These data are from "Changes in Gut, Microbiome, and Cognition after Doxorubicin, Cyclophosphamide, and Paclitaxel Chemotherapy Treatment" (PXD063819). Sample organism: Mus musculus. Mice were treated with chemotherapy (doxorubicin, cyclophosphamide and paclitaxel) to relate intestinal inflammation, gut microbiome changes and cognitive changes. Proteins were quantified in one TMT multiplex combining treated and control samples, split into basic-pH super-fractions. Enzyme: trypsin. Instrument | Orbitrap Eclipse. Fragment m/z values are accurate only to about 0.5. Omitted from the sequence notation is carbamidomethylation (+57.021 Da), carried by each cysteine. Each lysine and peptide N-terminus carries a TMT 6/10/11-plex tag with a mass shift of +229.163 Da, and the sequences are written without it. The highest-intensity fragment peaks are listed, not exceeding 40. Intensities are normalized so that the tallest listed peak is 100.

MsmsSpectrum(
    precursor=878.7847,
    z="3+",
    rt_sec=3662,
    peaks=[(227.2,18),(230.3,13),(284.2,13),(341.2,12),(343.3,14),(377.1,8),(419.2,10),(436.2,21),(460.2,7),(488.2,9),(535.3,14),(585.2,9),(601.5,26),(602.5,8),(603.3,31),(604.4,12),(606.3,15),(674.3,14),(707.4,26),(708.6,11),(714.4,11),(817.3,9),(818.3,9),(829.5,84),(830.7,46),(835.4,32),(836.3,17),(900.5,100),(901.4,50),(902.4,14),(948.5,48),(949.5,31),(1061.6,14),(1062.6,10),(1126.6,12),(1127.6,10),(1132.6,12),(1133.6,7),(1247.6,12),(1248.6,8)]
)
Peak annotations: {"436.2": "y3 +CTR", "535.3": "y4 +V", "606.3": "y5 +A", "707.4": "y6 +T", "835.4": "y7 +Q", "948.5": "y8 +L", "1061.6": "y9 +I", "1132.6": "y10 +A", "1247.6": "y11 +D", "343.3": "b1 +I", "601.5": "b4 +SGN", "714.4": "b5 +L", "829.5": "b6 +D", "1126.6": "b9 +APE", "419.2": "y3-NH3", "817.3": "y7-H2O", "900.5": "b7 or b16^2", "602.5": "b4 M+1", "708.6": "y6 M+1", "836.3": "y7 M+1", "949.5": "y8 M+1", "1062.6": "y9 M+1", "1127.6": "b9 M+1", "1133.6": "y10 M+1", "1248.6": "y11 M+1"}
ID: ISGNLDAPEGGFDAILQTAVCTR
Match confidence: confident
Molecular formula: C110[13C]4H185N30[15N]O38S
Error: +0.0 ppm
Matched intensity: 68%
Organism: Mus musculus